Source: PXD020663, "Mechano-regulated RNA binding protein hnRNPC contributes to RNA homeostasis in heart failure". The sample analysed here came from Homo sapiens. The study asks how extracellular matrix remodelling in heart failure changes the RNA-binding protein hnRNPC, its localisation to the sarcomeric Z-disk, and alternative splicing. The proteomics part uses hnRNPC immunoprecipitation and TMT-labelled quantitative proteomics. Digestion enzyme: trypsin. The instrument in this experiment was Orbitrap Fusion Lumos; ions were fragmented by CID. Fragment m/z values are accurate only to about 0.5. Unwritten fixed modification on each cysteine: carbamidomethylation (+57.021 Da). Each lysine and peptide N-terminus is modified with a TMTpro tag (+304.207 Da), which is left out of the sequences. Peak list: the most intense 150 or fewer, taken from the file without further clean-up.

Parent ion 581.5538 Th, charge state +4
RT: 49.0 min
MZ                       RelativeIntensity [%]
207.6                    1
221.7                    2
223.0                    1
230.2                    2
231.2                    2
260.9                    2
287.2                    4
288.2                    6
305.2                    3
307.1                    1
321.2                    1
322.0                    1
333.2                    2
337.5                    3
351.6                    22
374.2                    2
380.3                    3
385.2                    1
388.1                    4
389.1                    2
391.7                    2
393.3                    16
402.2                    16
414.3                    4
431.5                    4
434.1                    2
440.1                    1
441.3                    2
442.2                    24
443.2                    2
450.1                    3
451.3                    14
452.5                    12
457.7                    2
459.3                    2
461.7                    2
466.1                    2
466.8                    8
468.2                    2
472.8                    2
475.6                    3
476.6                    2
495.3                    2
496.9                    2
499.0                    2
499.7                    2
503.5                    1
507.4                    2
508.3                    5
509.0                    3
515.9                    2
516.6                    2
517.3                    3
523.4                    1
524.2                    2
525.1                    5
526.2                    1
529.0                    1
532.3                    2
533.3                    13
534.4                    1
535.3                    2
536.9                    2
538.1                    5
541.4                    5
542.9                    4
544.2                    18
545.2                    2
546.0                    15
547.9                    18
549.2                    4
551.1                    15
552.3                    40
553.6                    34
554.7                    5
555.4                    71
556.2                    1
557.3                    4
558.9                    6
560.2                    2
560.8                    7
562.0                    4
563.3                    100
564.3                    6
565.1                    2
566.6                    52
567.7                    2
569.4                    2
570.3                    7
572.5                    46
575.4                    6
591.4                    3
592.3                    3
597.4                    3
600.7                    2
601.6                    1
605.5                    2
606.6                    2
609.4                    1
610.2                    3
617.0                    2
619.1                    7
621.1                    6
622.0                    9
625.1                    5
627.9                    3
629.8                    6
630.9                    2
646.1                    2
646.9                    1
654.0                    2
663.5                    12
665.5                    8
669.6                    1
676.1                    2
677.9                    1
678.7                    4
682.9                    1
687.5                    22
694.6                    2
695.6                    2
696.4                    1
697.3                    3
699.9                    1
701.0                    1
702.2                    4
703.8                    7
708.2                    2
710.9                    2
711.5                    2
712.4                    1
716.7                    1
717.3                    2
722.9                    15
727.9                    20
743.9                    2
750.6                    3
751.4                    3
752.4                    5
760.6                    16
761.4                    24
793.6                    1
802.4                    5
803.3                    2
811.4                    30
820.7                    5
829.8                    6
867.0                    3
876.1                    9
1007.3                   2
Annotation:
y_1 +K: 451.3
y_2 +T: 552.3
y_3 +I: 665.5
y_9++: 687.5
y_11++ +TF: 811.4
y_12++ +E: 876.1
b_1 +H: 442.2
b_3 +ME: 702.2
b_3++: 351.6
b_6++ +TFD: 533.3
b_11+++: 553.6
b_4++ or y_4++: 402.2
b_10++ or y_10++: 761.4
b_1 iso1: 443.2
Candidate peptides:
1. HMETFDQNVDHITK, very strong, 99%
Mods: only the fixed ones; Chemical formula: C89[13C]14H161N23[15N]4O31S; Calculated monoisotopic mass: 2322.1924 Da; Bond coverage: 8 of 13; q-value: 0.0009; Source protein: Dystrophin (DMD, P11532); Species: Homo sapiens; Order not shown by the fragments: T4-F5, Q7-H11